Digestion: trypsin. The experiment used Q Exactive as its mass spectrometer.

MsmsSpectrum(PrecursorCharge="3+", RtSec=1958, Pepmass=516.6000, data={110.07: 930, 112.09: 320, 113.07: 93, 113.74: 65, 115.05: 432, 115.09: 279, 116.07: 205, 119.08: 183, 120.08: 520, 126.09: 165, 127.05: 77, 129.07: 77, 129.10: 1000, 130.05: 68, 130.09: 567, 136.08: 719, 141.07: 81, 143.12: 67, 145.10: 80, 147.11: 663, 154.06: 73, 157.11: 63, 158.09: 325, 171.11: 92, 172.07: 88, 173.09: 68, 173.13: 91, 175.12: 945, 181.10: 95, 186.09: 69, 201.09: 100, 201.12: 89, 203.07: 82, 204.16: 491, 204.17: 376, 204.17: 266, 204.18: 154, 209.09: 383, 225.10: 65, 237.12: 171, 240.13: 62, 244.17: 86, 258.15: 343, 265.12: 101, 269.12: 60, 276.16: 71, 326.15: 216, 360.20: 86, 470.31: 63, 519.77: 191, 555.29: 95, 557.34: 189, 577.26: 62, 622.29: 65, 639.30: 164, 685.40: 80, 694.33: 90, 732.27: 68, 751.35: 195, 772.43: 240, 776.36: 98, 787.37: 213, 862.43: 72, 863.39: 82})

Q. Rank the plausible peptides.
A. RISLSQSHEAYEK - near certain, 99%

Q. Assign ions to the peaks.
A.
  110.07 Imm-H
  112.09 Imm-R-NH3
  129.10 y1-H2O+
  130.09 y1-NH3+
  136.08 Imm-Y
  147.11 y1+
  258.15 y2-H2O+
  276.16 y2+
  470.31 b4+
  519.77 b9++
  555.29 b10++
  557.34 b5+
  639.30 y5+
  685.40 b6+
  772.43 b7+
  776.36 y6+
  863.39 y7+

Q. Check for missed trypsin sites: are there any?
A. Uncut after R1; total 1.

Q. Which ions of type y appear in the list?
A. y1, y2, y5, y6 and y7.

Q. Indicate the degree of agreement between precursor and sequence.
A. The theoretical value, m/z 516.5986, yields a relative error of +2.7 ppm.

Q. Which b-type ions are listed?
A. b4, b5, b6, b7, b9 and b10.